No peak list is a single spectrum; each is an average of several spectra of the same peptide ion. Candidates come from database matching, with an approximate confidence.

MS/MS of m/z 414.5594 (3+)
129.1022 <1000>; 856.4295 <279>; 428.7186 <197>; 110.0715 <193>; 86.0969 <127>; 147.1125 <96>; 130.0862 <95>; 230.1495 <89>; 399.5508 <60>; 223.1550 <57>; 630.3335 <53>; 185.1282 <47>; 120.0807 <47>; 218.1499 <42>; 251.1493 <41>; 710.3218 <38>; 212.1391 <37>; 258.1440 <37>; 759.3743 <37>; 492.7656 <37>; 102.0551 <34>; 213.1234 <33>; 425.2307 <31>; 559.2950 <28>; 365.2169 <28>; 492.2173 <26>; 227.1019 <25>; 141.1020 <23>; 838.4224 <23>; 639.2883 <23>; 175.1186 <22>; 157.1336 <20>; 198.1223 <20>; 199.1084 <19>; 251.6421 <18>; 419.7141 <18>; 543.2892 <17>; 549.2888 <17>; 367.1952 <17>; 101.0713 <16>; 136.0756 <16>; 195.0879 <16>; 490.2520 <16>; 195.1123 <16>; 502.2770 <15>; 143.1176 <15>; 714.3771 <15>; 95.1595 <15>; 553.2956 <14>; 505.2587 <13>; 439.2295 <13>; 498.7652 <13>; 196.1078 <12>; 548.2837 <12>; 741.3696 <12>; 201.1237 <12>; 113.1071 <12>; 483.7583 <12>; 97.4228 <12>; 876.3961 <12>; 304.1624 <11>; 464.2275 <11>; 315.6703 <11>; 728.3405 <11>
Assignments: 129.1022 a1, 856.4295 y8, 428.7186 y8^2, 110.0715 Imm-H, 147.1125 y1, 130.0862 y1-NH3, 230.1495 a2, 630.3335 y6, 120.0807 Imm-F, 218.1499 y2, 258.1440 b2, 759.3743 y7, 492.7656 y9^2, 102.0551 Imm-E, 559.2950 y5, 365.2169 y3, 492.2173 internal PEAGH, 227.1019 internal PE, 838.4224 y8-H2O, 639.2883 internal PEAGHF, 199.1084 internal PE-CO, 251.6421 y4^2, 419.7141 y8-H2O^2, 543.2892 y10^2, 195.0879 internal GH, 502.2770 y4, 439.2295 b8^2, 548.2837 b10^2, 741.3696 y7-H2O, 201.1237 y2-NH3, 483.7583 y9-H2O^2, 315.6703 y6^2
Best candidate: [+57.0215]-VTKPEAGHFAK
Confidence in the match: 98%
Calculated mass: 1240.6564 Da
Bonds covered: 10 of 10
Source protein: Large ribosomal subunit protein uL3 (rplC, P60438)
Organism: Escherichia coli

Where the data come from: Species: Escherichia coli. Fragmentation by HCD.